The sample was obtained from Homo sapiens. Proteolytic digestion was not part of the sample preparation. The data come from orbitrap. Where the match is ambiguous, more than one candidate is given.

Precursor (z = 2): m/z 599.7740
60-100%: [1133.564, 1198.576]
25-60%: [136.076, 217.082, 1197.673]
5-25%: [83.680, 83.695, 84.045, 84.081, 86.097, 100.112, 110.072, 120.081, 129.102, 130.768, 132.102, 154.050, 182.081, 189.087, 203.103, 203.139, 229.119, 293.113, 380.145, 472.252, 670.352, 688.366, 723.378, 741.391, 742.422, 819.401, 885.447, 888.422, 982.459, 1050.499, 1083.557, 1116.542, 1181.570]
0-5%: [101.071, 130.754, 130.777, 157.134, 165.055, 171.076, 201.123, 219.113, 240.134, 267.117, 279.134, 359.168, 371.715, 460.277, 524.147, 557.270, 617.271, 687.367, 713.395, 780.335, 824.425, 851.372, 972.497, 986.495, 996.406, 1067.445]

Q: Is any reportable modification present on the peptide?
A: Nope.

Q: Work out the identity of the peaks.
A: 84.045 imm(E-18); 84.081 imm(K-17); 86.097 imm(L/I); 132.102 y1; 136.076 imm(Y); 189.087 a2; 203.139 y2; 217.082 b2; 380.145 b3; 460.277 y4; 670.352 y6-18; 688.366 y6; 819.401 y7; 982.459 y8; 996.406 b8; 1067.445 b9

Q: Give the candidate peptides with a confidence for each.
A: SEYMNNKEAL (0.99)
Probable co-eluting peptide: RSDLPTAM[Oxidation]EY (2+), giving 182.081 y1; 359.168 b3; 472.252 b4; 741.391 b7; 888.422 b8